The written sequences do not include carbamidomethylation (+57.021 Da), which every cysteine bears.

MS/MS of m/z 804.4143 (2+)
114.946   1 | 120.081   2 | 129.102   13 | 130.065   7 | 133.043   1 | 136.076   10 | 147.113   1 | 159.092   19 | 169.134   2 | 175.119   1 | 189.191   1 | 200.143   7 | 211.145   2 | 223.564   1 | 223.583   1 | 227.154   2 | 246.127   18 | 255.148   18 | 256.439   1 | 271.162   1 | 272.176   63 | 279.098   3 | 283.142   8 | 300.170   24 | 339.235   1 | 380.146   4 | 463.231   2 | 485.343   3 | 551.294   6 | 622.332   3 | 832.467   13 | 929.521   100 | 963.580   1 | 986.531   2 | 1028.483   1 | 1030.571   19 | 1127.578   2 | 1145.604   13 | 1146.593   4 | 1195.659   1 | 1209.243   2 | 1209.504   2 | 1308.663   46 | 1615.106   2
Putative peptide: WLYDTPPIAGATFR - secure
Modifications: none | Elemental formula: C77H110N18O20 | Theoretical neutral mass: 1606.8144 Da | Precursor mass error: -0.2 ppm | Share of listed intensity explained: 76% | Protein's organism: Nitrososphaera viennensis | Neutral mass: 1606.814 Da
Assignments:
ion	m/z
y1	175.119
y5	551.294
y6	622.332
y8	832.467
y9	929.521
y10	1030.571
y11	1145.604
y12	1308.663
b2	300.170
b3	463.231
y11-H2O	1127.578
a2	272.176
internal PI	211.145
internal YD	279.098
internal YDT	380.146
Imm-F	120.081
Imm-Y	136.076
Imm-W	159.092

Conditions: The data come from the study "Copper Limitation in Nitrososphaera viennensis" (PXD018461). The sample material stems from Nitrososphaera viennensis EN76. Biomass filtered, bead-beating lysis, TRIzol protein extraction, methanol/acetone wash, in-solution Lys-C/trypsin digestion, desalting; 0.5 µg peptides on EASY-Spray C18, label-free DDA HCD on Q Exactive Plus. Digestion was done with trypsin. Instrument used: Q Exactive Plus. Note that fragments of known charge are reported as if singly charged.